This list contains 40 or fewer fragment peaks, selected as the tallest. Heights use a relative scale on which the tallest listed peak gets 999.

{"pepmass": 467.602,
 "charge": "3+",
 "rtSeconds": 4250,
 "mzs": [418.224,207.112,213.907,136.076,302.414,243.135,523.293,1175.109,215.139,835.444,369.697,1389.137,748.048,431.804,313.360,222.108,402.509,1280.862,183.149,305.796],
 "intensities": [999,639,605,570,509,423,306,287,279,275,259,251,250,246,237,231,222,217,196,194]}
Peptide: IEIPLPFGGKSSR - fairly confident, 90%
Molecular formula: C64H105N17O18 | Theoretical neutral mass: 1399.7823 Da | Intensity explained: 35% | Precursor neutral mass: 1399.784 Da
Labelled peaks: 369.697 y7(2+), 835.444 y8, 418.224 y8(2+), 523.293 y10(2+), 243.135 b2, 215.139 a2

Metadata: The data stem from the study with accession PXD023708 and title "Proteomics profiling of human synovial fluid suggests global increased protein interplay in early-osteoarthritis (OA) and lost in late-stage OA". The biological material was derived from Homo sapiens. The sample: material: synovial fluid; clinical group: knee osteoarthritis. Proteolytic enzyme: trypsin. Mass spectrometer: Q Exactive HF-X. Fragmentation method: HCD.